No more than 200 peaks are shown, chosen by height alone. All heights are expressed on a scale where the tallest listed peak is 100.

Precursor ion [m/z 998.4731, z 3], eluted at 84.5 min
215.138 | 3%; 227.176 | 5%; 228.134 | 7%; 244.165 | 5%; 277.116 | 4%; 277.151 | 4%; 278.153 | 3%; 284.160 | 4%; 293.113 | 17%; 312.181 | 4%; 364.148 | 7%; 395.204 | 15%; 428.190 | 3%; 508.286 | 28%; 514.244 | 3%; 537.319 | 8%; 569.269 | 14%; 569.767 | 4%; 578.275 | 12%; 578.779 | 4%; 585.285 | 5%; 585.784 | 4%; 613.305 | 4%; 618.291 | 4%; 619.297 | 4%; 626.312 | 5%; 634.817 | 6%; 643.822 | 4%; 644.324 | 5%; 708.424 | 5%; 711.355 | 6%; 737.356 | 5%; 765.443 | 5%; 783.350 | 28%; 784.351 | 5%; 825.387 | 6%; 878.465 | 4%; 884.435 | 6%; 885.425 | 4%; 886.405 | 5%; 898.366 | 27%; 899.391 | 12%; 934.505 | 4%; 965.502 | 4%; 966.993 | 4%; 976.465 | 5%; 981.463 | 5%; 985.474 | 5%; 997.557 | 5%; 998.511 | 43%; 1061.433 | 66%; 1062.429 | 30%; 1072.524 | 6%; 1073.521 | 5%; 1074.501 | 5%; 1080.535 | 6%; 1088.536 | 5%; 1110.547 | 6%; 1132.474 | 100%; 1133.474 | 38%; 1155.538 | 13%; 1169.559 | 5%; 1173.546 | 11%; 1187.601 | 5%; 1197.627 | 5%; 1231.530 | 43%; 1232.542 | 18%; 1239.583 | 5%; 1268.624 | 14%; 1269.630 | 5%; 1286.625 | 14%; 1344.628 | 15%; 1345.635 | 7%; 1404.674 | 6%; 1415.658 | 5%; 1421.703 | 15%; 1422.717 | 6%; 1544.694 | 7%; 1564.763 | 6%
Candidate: VPH(cam)ASSTFTSTLYEALVAYDC(cam)DLGYR, probability 0.70
Marked peaks:
y3 395.204
y4 508.286
y6 783.350
y7 898.366
y8 1061.433
y9 1132.474
y10 1231.530
y11 1344.628
y12 1415.658
y13 1544.694
b7 737.356
b8 884.435
b9 985.474
b10 1072.524
b11 1173.546
b12 1286.625
b12²⁺ 643.822
b15²⁺ 825.387
b18²⁺ 966.993
b6-H2O 618.291
b11-H2O 1155.538
b11-H2O²⁺ 578.275
b12-H2O 1268.624
b12-H2O²⁺ 634.817
TL internal 215.138
YE internal 293.113
YEA internal 364.148
b11-H2O²⁺ 13C 578.779
b12²⁺ 13C 644.324
y6 13C 784.351
y8 13C 1062.429
b10 13C 1073.521
y9 13C 1133.474
y10 13C 1232.542
b12-H2O 13C 1269.630
y11 13C 1345.635

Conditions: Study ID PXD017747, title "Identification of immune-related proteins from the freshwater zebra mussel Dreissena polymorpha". The sample analysed here came from Dreissena polymorpha. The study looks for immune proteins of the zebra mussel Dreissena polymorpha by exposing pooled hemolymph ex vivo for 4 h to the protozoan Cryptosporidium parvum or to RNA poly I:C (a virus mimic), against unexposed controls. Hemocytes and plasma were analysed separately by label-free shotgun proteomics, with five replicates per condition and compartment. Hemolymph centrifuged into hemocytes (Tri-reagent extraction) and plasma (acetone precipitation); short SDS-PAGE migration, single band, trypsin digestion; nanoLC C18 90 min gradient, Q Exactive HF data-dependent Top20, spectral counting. Digestion of the proteins employed trypsin. The peptides were measured on Q Exactive HF.